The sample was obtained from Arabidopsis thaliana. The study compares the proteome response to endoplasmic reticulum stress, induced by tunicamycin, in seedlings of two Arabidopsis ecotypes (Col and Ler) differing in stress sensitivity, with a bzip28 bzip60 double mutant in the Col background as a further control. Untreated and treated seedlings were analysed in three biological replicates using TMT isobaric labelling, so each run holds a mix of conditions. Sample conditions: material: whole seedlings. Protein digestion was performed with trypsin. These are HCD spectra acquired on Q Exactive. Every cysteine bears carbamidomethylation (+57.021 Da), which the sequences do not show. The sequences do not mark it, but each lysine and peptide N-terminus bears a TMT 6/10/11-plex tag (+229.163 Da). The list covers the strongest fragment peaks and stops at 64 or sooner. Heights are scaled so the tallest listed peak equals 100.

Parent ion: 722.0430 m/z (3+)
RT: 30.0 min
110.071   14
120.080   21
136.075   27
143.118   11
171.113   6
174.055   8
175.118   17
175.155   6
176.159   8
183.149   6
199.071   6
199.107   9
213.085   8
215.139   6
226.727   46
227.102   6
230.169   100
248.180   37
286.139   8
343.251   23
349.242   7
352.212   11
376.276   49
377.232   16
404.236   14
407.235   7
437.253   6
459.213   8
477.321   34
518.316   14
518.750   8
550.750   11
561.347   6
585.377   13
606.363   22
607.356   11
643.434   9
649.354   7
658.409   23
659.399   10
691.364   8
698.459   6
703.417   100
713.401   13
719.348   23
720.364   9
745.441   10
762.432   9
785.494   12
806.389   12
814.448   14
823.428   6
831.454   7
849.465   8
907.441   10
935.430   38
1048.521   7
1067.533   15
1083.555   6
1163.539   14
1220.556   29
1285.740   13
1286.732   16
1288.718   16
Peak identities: int GL-CO = 143.118, int GL = 171.113, int PE-CO = 199.107, int PE = 227.102, intact tag = 230.169, int LDG = 286.139, y4++ = 352.212, y1 = 376.276, b2 = 404.236, y5-H2O++ = 407.235, y2 = 477.321, y3 = 606.363, y3 isotope = 607.356, a4 = 691.364, y4 = 703.417, b4 = 719.348, b5 = 806.389, y5-NH3 = 814.448, y12-H2O++ = 823.428, a6 = 907.441, b6 = 935.430, b7 = 1048.521, b8 = 1163.539, b9 = 1220.556
Match: SSPW(+31.99)SELDGLQPETK (good)
Mods: dioxidation on W4; Calculated mass: 2163.1101 Da; Precursor error: -1.4 ppm; Explained intensity: 52%; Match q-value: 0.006; Neutral mass: 2163.107 Da; Order not shown by the fragments: S1-S2, P3-W4, L10-Q11